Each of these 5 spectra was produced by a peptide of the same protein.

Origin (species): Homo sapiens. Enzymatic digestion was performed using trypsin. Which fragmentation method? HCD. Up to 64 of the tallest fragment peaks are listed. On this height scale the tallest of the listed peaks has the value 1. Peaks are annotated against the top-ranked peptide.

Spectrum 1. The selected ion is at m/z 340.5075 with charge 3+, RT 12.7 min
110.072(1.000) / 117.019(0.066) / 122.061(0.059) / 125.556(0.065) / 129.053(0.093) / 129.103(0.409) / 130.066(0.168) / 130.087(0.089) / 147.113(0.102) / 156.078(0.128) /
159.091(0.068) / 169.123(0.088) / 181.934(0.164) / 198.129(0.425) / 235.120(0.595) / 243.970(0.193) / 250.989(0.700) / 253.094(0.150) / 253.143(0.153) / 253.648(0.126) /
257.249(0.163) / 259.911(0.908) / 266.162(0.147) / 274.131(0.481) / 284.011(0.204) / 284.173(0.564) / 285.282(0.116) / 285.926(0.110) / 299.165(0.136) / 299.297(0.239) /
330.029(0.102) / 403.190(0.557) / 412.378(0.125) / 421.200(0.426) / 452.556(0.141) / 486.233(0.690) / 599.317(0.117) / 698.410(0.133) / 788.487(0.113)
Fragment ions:
  147.11 y1
  284.17 y2
  486.23 y4
  599.32 y5
  235.12 b2
  421.20 b3
  129.10 y1-H2O
  130.09 y1-NH3
  266.16 y2-H2O
  403.19 b3-H2O
  253.09 internal-DH
  110.07 immonium H
  159.09 immonium W
What it could be:
#1 HPWLSDHK (confidence 99%)

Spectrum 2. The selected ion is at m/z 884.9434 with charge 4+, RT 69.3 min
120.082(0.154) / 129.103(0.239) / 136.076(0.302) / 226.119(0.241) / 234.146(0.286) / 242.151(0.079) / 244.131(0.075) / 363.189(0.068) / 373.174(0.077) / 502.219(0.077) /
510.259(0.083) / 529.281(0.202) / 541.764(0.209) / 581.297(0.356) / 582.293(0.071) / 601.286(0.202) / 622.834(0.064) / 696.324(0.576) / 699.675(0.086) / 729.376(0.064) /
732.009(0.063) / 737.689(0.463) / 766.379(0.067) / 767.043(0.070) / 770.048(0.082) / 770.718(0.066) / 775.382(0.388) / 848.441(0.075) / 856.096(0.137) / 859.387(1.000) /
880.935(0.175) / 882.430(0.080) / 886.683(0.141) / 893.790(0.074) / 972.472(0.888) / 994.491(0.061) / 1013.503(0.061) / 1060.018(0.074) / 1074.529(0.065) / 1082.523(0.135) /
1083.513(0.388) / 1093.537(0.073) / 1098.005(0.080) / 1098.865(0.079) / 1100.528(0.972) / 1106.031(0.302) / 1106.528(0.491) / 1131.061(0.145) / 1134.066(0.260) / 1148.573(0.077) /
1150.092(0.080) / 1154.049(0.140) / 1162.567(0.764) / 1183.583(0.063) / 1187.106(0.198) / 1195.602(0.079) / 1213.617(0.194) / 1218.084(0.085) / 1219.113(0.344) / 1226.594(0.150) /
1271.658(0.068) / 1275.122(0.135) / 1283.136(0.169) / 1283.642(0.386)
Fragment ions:
  234.15 y2
  363.19 y3
  510.26 y4
  581.30 y5
  696.32 y6
  859.39 y7
  1100.53 y9
  1213.62 y10
  882.43 y15^2
  1060.02 y18^2
  1226.59 y21^2
  244.13 b2
  373.17 b3
  502.22 b4
  601.29 b5
  729.38 b6
  972.47 b8
  1271.66 b11
  699.68 b18^3
  1106.03 b19^2
  737.69 b19^3
  1162.57 b20^2
  775.38 b20^3
  1219.11 b21^2
  1283.14 b22^2
  129.10 y1-H2O
  1082.52 y9-H2O
  1083.51 y9-NH3
  541.76 y9-H2O^2
  1195.60 y10-H2O
  994.49 y17-NH3^2
  1218.08 y21-NH3^2
  226.12 b2-H2O
  1154.05 b20-NH3^2
  242.15 internal-QL
  120.08 immonium F
  136.08 immonium Y
  1106.53 b19^2 isotope
  1283.64 b22^2 isotope
What it could be:
#1 DKEEVKNEISVM[+15.9949]NQLDHANLIQLYDAFESK (confidence 99%)

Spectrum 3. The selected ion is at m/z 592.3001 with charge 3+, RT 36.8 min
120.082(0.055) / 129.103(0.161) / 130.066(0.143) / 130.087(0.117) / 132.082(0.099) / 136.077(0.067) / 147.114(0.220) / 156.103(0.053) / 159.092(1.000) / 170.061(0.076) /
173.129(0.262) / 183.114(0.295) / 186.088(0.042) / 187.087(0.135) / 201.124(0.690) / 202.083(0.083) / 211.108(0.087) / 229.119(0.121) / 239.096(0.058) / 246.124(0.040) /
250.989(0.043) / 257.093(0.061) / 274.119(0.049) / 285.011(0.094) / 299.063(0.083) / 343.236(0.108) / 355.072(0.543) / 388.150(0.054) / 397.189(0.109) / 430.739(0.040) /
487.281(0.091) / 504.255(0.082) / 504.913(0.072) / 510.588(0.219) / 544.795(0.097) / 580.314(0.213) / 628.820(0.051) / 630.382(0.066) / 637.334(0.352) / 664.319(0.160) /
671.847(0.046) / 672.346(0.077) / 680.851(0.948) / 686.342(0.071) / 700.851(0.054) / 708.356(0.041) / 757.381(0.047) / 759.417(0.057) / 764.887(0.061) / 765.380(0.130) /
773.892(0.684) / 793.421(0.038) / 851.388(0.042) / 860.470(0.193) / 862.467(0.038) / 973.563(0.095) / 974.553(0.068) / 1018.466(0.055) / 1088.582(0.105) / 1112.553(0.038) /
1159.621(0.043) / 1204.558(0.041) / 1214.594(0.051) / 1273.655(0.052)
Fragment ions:
  147.11 y1
  343.24 y3
  630.38 y5
  759.42 y6
  860.47 y7
  430.74 y7^2
  973.56 y8
  487.28 y8^2
  1088.58 y9
  544.80 y9^2
  1159.62 y10
  580.31 y10^2
  1273.66 y11
  637.33 y11^2
  680.85 y12^2
  773.89 y13^2
  229.12 b2
  129.10 y1-H2O
  130.09 y1-NH3
  628.82 y11-NH3^2
  671.85 y12-H2O^2
  764.89 y13-H2O^2
  765.38 y13-NH3^2
  211.11 b2-H2O
  397.19 b3-H2O
  201.12 a2
  186.09 internal-NA
  202.08 internal-SN
  246.12 internal-WS-CO
  274.12 internal-WS
  388.15 internal-SNAD
  159.09 immonium W
What it could be:
#1 EVWSNADLTERMPVK (confidence 99%)

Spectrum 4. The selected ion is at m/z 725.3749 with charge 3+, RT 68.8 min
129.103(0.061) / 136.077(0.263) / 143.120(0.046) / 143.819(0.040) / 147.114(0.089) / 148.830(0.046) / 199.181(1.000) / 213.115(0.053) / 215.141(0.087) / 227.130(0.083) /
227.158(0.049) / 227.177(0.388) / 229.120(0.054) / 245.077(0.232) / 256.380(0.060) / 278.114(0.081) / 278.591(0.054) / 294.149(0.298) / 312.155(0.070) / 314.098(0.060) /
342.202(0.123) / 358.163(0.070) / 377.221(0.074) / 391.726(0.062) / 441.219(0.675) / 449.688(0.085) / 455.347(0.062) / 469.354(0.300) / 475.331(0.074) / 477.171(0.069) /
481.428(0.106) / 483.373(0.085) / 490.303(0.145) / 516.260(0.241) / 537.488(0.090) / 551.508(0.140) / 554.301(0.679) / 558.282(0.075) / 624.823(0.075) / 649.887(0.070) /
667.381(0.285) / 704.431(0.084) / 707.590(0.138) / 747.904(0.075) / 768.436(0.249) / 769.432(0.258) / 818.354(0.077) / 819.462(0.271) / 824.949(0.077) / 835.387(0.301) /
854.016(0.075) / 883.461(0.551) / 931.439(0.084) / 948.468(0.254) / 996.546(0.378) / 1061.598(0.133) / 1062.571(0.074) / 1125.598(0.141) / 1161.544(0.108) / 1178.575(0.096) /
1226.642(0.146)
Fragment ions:
  147.11 y1
  294.15 y2
  441.22 y3
  554.30 y4
  667.38 y5
  768.44 y6
  883.46 y7
  996.55 y8
  1125.60 y9
  1226.64 y10
  227.18 b2
  342.20 b3
  558.28 b5
  835.39 b7
  948.47 b8
  1178.58 b10
  129.10 y1-H2O
  377.22 y3-CH4SO
  490.30 y4-CH4SO
  819.46 y7-CH4SO
  1061.60 y9-CH4SO
  818.35 b7-NH3
  931.44 b8-NH3
  1161.54 b10-NH3
  199.18 a2
  215.14 internal-LT
  229.12 internal-ID
  245.08 internal-DE
  278.11 internal-YN
  358.16 internal-IDE
  136.08 immonium Y
What it could be:
#1 IIDESYNLTELDTILFM[+15.9949]K (confidence 99%)

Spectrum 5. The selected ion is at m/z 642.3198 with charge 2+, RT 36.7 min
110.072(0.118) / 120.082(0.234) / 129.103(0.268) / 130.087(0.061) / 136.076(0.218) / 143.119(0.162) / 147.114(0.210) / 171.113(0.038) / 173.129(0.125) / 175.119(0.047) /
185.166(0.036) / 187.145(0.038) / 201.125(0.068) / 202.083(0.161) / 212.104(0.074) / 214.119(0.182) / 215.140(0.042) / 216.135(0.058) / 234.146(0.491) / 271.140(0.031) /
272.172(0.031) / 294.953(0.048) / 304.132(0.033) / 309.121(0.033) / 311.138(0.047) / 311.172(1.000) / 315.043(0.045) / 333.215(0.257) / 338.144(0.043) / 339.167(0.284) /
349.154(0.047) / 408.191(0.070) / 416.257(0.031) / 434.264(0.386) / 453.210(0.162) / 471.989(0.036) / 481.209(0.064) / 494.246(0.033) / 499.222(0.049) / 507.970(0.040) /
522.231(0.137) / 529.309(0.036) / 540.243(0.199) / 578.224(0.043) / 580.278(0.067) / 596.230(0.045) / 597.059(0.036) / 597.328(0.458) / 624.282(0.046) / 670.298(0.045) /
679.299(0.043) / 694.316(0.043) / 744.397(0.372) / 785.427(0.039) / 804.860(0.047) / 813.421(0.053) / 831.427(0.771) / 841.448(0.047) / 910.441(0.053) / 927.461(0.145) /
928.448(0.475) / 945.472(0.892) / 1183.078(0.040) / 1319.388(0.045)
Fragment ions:
  147.11 y1
  234.15 y2
  333.22 y3
  434.26 y4
  597.33 y5
  744.40 y6
  831.43 y7
  945.47 y8
  339.17 b4
  453.21 b5
  540.24 b6
  129.10 y1-H2O
  130.09 y1-NH3
  216.14 y2-H2O
  416.26 y4-H2O
  813.42 y7-H2O
  927.46 y8-H2O
  928.45 y8-NH3
  522.23 b6-H2O
  212.10 a3
  311.17 a4
  143.12 internal-AV-CO
  171.11 internal-AV
  173.13 internal-TV-CO
  201.13 internal-TV
  202.08 internal-NS
  214.12 internal-VN
  311.14 internal-FY
  349.15 internal-NSF
  499.22 internal-SFYT
  120.08 immonium F
  136.08 immonium Y
What it could be:
#1 [-17.0265]-QGAVNSFYTVSK (confidence 99%)

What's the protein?
Myosin light chain kinase family member 4 (MYLK4, Q86YV6).

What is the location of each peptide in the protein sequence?
EVWSNADLTERMPVK (56-70), QGAVNSFYTVSK (97-108), DKEEVKNEISVMNQLDHANLIQLYDAFESK (144-173), IIDESYNLTELDTILFMK (192-209), HPWLSDHK (358-365).

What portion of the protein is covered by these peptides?
They cover 21% of the protein, 83 of its 388 residues.